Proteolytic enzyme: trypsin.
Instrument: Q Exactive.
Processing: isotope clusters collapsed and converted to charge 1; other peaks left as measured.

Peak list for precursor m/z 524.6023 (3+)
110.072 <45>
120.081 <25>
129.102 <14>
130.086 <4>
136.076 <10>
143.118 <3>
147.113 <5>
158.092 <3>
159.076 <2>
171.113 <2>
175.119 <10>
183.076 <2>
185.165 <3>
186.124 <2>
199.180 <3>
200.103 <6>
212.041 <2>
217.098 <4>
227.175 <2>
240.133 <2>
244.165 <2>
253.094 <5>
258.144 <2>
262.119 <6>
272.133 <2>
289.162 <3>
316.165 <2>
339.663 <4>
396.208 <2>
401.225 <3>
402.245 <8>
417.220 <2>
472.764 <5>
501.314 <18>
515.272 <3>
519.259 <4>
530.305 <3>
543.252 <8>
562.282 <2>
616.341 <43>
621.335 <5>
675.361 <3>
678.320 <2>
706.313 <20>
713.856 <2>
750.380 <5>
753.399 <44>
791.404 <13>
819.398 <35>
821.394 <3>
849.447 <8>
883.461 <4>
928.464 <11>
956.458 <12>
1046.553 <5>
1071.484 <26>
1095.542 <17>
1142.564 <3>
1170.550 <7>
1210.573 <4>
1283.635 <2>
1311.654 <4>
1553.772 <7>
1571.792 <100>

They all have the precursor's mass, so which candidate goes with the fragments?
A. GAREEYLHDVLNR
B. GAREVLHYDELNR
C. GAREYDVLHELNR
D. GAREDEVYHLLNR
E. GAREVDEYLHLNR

Option: A; peptide: GAREEYLHDVLNR.

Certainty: 99%
Annotated peaks:
1571.792	p
110.072	Imm-H
753.399	y6
616.341	y5
819.398	b7
1071.484	b9
706.313	b6
501.314	y4
791.404	a7
956.458	b8
928.464	a8
136.076	Imm-Y
175.119	y1
543.252	b5
402.245	y3
1170.550	b10
253.094	HD internal
515.272	y8++
1142.564	a10
158.092	y1-NH3
289.162	y2
272.133	b5++
678.320	a6
1283.635	b11
713.856	y11-NH3++